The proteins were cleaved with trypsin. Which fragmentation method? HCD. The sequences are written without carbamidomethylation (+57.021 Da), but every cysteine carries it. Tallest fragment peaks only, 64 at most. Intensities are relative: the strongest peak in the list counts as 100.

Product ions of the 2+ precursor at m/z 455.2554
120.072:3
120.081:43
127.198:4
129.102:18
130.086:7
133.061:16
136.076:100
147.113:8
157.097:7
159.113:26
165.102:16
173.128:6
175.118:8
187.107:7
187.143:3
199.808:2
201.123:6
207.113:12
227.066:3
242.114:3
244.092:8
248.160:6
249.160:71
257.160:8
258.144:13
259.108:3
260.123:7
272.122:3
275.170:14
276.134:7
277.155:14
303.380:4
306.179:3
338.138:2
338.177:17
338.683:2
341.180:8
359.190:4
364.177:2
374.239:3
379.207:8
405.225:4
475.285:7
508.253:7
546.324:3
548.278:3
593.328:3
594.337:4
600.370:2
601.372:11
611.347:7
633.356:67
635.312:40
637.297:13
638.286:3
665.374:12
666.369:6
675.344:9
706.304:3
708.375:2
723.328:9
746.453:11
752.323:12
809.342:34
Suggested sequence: YLSATVQK - 99%
PTMs: none; Error: -0.5 ppm; Share of listed intensity explained: 46%; Bonds covered: 6 of 7; Order not shown by the fragments: Y1-L2
Assignments: 147.113 is y1, 275.170 is y2, 374.239 is y3, 475.285 is y4, 546.324 is y5, 633.356 is y6, 277.155 is b2, 129.102 is y1-H2O, 130.086 is y1-NH3, 257.160 is y2-H2O, 258.144 is y2-NH3, 249.160 is a2, 173.128 is int. LS-CO, 201.123 is int. LS, 242.114 is int. SAT-H2O, 260.123 is int. SAT, 359.190 is int. SATV, 136.076 is immonium Y